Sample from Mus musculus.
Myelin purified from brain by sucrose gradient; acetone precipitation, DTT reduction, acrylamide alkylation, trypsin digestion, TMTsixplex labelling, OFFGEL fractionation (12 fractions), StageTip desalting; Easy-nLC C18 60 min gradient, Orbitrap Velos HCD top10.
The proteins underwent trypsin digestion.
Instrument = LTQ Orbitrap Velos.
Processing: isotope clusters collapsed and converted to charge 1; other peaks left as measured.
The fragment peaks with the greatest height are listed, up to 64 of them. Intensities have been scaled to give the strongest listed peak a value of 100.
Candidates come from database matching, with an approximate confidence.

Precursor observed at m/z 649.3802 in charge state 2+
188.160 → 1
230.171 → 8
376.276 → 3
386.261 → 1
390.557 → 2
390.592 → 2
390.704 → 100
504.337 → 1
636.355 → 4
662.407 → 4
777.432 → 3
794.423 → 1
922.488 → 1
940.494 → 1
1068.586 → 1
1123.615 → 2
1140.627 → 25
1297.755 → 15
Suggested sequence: YK[TMT6plex]DSAQK[TMT6plex] (0.80)
Annotated peaks:
- intact tag, 230.17
- y(1), 376.28
- y(2), 504.34
- b(3), 636.36
- y(4), 662.41
- y(5), 777.43
- b(5), 794.42
- b(6), 922.49
- parent, 1297.76